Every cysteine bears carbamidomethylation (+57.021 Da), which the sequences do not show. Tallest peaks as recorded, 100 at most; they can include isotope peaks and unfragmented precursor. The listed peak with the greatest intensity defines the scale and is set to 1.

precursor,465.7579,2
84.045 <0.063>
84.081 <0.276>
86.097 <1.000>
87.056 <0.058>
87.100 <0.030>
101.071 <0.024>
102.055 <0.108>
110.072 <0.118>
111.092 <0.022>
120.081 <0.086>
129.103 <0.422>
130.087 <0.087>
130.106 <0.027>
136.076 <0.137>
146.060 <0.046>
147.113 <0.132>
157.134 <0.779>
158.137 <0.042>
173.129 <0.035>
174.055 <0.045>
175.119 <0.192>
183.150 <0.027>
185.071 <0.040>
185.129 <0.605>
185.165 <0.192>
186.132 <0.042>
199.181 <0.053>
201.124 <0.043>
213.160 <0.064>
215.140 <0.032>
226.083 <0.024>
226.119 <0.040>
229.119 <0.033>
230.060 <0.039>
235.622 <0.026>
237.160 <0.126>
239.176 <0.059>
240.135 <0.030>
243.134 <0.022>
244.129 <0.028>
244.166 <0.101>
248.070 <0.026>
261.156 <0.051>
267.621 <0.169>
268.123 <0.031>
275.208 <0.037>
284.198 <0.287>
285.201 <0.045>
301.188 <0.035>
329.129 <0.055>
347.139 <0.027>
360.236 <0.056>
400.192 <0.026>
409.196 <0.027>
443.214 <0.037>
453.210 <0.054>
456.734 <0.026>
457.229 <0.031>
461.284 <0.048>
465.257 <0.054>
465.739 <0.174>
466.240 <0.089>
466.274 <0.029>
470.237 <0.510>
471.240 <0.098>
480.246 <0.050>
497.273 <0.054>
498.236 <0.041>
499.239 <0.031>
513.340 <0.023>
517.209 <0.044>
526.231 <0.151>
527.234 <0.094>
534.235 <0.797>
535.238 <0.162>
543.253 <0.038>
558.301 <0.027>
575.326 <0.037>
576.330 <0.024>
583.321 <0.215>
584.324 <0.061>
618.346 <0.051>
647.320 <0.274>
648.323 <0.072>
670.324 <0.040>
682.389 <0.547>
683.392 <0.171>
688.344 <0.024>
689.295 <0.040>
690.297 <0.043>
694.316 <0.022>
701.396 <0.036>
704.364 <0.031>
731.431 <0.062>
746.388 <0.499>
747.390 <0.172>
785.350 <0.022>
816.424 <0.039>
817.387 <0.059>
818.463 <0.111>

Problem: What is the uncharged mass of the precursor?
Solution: Mass (neutral) 929.501 Da, computed as (m/z − 1.00728) × 2.

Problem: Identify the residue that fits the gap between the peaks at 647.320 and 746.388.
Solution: A gap of 99.068 fits valine (V), residue mass 99.068.

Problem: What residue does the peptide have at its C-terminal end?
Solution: Arginine, R.

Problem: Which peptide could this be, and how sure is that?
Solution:
1. AIVIPM(+15.99)DR: 98%

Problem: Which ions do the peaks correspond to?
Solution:
- y1, 175.119
- y4, 534.235
- y4^2, 267.621
- y5, 647.320
- y6, 746.388
- b2, 185.129
- b3, 284.198
- y4-CH4SO, 470.237
- y4-NH3, 517.209
- y4-CH4SO^2, 235.622
- y5-CH4SO, 583.321
- y6-CH4SO, 682.389
- a2, 157.134
- internal IV-CO, 185.165
- internal IV, 213.160
- Imm-L/I, 86.097
- Imm-L/I+i, 87.100
- a2+i, 158.137
- b2+i, 186.132
- y4^2+i, 268.123
- b3+i, 285.201
- y4-CH4SO+i, 471.240
- y4+i, 535.238
- y5-CH4SO+i, 584.324
- y5+i, 648.323
- y6-CH4SO+i, 683.392
- y6+i, 747.390